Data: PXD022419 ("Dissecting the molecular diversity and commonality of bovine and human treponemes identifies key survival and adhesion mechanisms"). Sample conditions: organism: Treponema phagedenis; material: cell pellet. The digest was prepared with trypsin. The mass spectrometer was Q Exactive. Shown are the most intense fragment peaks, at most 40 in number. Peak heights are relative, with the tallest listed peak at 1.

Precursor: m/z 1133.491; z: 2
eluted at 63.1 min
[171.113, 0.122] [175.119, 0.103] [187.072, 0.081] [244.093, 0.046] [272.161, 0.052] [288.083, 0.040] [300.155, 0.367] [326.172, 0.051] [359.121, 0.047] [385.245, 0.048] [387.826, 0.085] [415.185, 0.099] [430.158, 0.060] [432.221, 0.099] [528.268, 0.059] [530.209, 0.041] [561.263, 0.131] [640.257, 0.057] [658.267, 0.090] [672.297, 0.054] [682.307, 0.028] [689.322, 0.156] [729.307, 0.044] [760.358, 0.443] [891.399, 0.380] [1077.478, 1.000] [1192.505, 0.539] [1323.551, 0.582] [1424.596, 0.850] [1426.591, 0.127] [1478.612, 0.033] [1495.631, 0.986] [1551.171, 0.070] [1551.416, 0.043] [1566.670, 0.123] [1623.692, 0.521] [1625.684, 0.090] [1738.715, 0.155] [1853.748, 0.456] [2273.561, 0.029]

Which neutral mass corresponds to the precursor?
2264.967 Da, i.e. (m/z − 1.00728) × 2.

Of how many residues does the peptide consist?
Residue count: 20.

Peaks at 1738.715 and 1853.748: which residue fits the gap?
The gap comes to 115.033. The residue that fits is aspartate (D), residue mass 115.027.

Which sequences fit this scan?
IGEIDDGAATMDWMAQEQER
Reliability: 0.99

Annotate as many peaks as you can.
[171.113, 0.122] [b2] [175.119, 0.103] [y1] [187.072, 0.081] [int. GE] [244.093, 0.046] [int. DGA] [272.161, 0.052] [a3] [288.083, 0.040] [int. DDG] [300.155, 0.367] [b3] [326.172, 0.051] [?] [359.121, 0.047] [int. DDGA] [385.245, 0.048] [?] [387.826, 0.085] [?] [415.185, 0.099] [int. GEID] [430.158, 0.060] [?] [432.221, 0.099] [y3] [528.268, 0.059] [b5] [530.209, 0.041] [?] [561.263, 0.131] [y4] [640.257, 0.057] [?] [658.267, 0.090] [?] [672.297, 0.054] [y5-NH3] [682.307, 0.028] [b7-H2O] [689.322, 0.156] [y5] [729.307, 0.044] [?] [760.358, 0.443] [y6] [891.399, 0.380] [y7] [1077.478, 1.000] [y8] [1192.505, 0.539] [y9] [1323.551, 0.582] [y10] [1424.596, 0.850] [y11] [1426.591, 0.127] [?] [1478.612, 0.033] [y12-NH3] [1495.631, 0.986] [y12] [1551.171, 0.070] [?] [1551.416, 0.043] [?] [1566.670, 0.123] [y13] [1623.692, 0.521] [y14] [1625.684, 0.090] [?] [1738.715, 0.155] [y15] [1853.748, 0.456] [y16] [2273.561, 0.029] [?]

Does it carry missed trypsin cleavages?
None were missed.

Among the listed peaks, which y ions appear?
y1, y3, y4, y5, y6, y7, y8, y9, y10, y11, y12, y13, y14, y15 and y16.